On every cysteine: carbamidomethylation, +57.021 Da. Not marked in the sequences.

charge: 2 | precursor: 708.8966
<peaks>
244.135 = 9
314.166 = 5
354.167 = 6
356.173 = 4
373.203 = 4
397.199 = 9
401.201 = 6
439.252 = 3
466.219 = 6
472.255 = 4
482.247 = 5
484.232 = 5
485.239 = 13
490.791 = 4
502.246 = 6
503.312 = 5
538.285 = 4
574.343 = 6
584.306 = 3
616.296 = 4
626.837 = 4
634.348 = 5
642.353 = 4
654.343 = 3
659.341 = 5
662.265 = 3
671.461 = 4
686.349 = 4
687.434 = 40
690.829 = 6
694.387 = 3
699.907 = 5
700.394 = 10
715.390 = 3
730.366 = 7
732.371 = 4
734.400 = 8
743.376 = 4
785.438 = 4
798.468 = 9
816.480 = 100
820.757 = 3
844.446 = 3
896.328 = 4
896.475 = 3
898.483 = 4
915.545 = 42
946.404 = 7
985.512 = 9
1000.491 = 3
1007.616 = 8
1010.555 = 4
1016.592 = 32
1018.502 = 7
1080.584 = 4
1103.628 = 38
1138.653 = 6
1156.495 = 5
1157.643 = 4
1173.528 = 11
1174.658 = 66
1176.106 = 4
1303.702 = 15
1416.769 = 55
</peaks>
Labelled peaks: y5 503.312; y7 687.434; y8 816.480; y9 915.545; y10 1016.592; y11 1103.628; y12 1174.658; y13 1303.702; b3 314.166; b4 401.201; b5 502.246; b7 730.366; b10 985.512; y8-H2O 798.468; y12-NH3 1157.643; b5-H2O 484.232; b9-H2O 896.475; b11-H2O 1080.584; a4 373.203
Peptide call: LEASTVELAALTAK [99%]
Modified residues: none
Formula: C62H109N15O22
Precursor mass error: -6.0 ppm
Backbone bonds with an ion: 9 of 13
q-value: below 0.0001
Neutral mass: 1415.779 Da
Stretches of unproven order: L8-A9, L11-K14

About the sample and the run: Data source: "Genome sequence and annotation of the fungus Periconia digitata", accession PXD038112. The sample was prepared from Periconia digitata. Sample conditions: strain: Y3 (CNCM I-4278); material: mycelium. Enzyme: trypsin. Data were collected on timsTOF Pro.